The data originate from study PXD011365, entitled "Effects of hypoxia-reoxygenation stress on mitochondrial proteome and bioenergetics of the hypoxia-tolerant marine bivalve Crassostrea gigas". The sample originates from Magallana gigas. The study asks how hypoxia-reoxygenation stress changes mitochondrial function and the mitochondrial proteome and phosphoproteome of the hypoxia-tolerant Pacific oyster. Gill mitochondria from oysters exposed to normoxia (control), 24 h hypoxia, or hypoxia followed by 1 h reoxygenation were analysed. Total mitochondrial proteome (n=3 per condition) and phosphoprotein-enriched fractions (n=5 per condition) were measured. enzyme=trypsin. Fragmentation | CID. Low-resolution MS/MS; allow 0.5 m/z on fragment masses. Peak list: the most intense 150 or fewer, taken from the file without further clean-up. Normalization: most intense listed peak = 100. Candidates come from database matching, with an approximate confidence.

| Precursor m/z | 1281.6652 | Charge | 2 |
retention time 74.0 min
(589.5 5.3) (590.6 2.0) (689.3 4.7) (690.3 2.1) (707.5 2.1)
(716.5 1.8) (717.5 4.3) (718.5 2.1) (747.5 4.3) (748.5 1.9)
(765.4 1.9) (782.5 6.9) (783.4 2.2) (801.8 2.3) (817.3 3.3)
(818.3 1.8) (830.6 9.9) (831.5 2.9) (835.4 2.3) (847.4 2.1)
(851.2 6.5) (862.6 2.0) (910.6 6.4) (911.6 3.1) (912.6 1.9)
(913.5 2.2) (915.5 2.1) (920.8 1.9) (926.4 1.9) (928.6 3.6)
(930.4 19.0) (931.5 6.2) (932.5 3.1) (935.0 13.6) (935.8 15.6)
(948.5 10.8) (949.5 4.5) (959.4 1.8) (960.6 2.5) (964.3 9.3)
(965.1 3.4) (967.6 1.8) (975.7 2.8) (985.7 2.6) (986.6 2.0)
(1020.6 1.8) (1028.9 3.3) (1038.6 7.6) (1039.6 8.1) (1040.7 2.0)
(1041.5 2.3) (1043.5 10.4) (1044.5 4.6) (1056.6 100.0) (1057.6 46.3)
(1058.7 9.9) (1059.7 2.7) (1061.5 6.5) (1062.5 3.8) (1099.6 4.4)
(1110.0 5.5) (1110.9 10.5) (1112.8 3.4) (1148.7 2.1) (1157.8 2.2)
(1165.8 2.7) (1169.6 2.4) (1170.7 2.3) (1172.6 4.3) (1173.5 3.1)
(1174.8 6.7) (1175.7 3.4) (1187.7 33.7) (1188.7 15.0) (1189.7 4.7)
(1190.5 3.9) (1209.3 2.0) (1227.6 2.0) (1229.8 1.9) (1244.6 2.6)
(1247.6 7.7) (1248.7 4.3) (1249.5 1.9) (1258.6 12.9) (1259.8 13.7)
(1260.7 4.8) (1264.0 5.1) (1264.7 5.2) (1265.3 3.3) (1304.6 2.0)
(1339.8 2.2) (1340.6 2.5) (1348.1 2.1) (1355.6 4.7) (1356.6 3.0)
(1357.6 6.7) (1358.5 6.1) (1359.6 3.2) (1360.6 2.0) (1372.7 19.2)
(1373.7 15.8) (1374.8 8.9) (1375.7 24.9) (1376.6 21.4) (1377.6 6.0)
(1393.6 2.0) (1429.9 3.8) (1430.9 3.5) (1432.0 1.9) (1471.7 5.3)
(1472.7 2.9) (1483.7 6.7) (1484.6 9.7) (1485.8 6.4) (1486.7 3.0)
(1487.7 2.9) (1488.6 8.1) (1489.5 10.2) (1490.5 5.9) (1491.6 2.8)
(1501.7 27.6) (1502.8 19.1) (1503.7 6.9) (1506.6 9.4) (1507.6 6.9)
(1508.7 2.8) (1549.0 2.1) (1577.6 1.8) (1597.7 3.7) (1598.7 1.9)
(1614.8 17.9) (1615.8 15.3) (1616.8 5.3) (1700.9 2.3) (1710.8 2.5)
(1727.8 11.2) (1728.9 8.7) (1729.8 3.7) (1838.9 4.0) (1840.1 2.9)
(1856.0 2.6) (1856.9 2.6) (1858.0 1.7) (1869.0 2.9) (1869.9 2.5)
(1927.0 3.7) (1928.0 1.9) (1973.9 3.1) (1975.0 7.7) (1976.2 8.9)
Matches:
* TIEYEAQLIENAMPELQSNIKK	0.99
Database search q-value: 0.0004
Assigned peaks: y9 = 1056.6, y9 isotope = 1057.6, y10 = 1187.7, y13 = 1501.7, b12 = 1375.7, b12 isotope = 1376.6, y12 = 1372.7, y13 isotope = 1502.8, b8-H2O = 930.4, y14 = 1614.8, y12 isotope = 1373.7, y14 isotope = 1615.8, y10 isotope = 1188.7, y11 = 1258.6, y15 = 1727.8, b8 = 948.5, b9-H2O = 1043.5, y7 = 830.6, y13-NH3 = 1484.6, b13 = 1506.6, y17++ = 964.3, y15 isotope = 1728.9, y9-NH3 = 1039.6, b13-H2O = 1488.6, y9-H2O = 1038.6, b13 isotope = 1507.6, y13-H2O = 1483.7, b12-H2O = 1357.6, b9 = 1061.5, y13-NH3 isotope = 1485.8, b12-H2O isotope = 1358.5, y5 = 589.5, b6-H2O = 689.3, b8 isotope = 949.5, b10-H2O = 1172.6, y16-NH3 = 1838.9, b9 isotope = 1062.5, y17 = 1927.0, b7-H2O = 817.3, b17 = 1973.9, y7 isotope = 831.5, y16-NH3 isotope = 1840.1, y16 = 1856.0, y16 isotope = 1856.9, y10-H2O = 1169.6, b7 = 835.4, b6-H2O isotope = 690.3, y9-NH3 isotope = 1040.7, b11 = 1304.6, y5 isotope = 590.6, y17 isotope = 1928.0